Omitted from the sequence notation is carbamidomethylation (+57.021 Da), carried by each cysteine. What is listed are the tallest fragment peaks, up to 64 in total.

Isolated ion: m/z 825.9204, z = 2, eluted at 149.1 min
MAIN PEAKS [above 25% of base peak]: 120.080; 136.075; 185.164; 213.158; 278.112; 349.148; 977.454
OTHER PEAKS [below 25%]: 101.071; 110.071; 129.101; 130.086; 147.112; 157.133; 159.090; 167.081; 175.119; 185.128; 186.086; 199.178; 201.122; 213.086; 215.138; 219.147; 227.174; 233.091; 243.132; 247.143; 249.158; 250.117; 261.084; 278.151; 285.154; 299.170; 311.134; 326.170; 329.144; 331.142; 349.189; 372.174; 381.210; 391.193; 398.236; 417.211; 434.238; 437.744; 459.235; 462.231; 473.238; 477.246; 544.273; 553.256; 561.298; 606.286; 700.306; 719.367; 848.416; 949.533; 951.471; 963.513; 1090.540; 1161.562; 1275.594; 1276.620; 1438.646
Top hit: VIYNAIEEIEQAMK 0.99
Modified residues: none
Monoisotopic mass: 1649.8335 Da
Mass error: -4.4 ppm
Order not fixed by the main ion series: V1-I2, Y3-N4
Identified fragments: 101.071 imm Q, 129.101 y1-H2O, 130.086 y1-NH3, 136.075 imm Y, 147.112 y1, 157.133 internal AI-CO, 185.128 internal AI, 185.164 a2, 186.086 internal NA, 213.158 b2, 215.138 internal IE-CO, 243.132 internal IE, 250.117 internal YN-CO, 278.112 internal YN, 278.151 y2, 299.170 internal NAI, 311.134 internal EQA-H2O, 329.144 internal EQA, 331.142 internal QAM, 349.148 internal YNA, 349.189 y3, 372.174 internal IEE, 391.193 internal IYN, 459.235 y4-H2O, 462.231 internal IYNA, 473.238 b4-NH3, 477.246 y4, 544.273 b5-NH3, 561.298 b5, 606.286 y5, 719.367 y6, 848.416 y7, 977.454 y8, 1090.540 y9, 1161.562 y10

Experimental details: Cleaved with trypsin. The instrument was Q Exactive, and the fragmentation method was HCD.